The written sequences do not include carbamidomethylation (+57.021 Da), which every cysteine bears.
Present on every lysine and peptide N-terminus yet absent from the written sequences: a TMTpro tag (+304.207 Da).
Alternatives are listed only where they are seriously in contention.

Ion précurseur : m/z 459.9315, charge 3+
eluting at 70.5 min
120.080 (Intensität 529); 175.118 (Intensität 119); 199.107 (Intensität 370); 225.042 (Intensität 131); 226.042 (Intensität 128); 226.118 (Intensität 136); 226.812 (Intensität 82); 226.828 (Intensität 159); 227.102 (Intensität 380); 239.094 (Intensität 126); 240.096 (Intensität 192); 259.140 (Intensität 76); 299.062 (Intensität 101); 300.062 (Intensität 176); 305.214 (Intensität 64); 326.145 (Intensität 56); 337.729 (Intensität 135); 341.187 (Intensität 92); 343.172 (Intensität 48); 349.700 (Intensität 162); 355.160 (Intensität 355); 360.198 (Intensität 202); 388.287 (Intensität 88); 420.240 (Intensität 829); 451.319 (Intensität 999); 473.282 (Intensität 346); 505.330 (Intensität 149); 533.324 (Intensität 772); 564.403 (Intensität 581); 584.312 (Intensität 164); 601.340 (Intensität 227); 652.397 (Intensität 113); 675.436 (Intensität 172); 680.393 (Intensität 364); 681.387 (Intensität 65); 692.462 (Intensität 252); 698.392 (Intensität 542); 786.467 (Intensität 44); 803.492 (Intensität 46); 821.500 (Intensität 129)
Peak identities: 175.118 [y1+ +R]; 360.198 [y3+ +GQ]; 473.282 [y4+ +I]; 601.340 [y5+ +Q]; 698.392 [y6+ +P]; 349.700 [y6++]; 420.240 [b1+ +D]; 533.324 [b2+ +L]; 680.393 [b3+ +F]; 343.172 [y3-NH3+]; 584.312 [y5-NH3+]; 341.187 [y6-NH3++]; 505.330 [a2+]; 652.397 [a3+]; 226.118 [int PQ]; 120.080 [Imm-F]; 305.214 [cleaved tag]
Putative IDs:
1) DLFPQIGQR | 99%
Mods: only the fixed ones
Bond coverage: 7 of 8
Measured neutral mass: 1376.773 Da
Order taken from the database: G7-Q8

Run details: Peptides were generated by digestion with trypsin. Instrument used: Orbitrap Fusion Lumos.